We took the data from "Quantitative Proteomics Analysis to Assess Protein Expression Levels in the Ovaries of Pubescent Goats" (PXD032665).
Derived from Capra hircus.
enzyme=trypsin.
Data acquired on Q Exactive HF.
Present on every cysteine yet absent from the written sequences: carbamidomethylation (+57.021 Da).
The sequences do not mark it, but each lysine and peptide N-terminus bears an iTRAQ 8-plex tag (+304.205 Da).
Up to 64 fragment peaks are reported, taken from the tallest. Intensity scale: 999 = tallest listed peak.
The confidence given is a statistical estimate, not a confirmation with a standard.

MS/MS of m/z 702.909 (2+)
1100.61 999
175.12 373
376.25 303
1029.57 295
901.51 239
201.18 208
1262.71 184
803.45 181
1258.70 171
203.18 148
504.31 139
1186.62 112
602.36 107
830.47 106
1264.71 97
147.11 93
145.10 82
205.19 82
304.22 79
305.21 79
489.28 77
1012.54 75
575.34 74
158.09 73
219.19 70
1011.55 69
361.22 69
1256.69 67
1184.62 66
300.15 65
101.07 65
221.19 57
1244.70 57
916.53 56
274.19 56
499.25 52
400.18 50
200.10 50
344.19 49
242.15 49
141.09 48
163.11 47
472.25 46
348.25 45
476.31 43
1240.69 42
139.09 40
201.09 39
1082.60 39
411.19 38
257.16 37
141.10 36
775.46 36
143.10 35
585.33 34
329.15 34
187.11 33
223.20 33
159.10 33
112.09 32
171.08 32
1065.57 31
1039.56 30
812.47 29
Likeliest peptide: AQAEVLQSVR
Est. probability: 0.99
Modified residues: only the fixed ones; Formula: C53[13C]7H105N18[15N]O19; Calculated mass: 1403.8039 Da; Share of listed intensity explained: 48%; Measured neutral mass: 1403.803 Da
Annotation: y1 (175.12), y2 (274.19), y3 (361.22), y4 (489.28), y5 (602.36), y7 (830.47), y8 (901.51), y9 (1029.57), b1 (376.25), b2 (504.31), b3 (575.34), b5 (803.45), b6 (916.53), y1-NH3 (158.09), y2-NH3 (257.16), y3-NH3 (344.19), y4-NH3 (472.25), y5-NH3 (585.33), y7-H2O (812.47), y9-H2O (1011.55), y9-NH3 (1012.54), a1 (348.25), a2 (476.31), a5 (775.46), SV internal (187.11), QA internal (200.10), AE internal (201.09), LQ internal (242.15), AEV internal (300.15), QAE internal (329.15), immonium Q (101.07), immonium R-NH3 (112.09)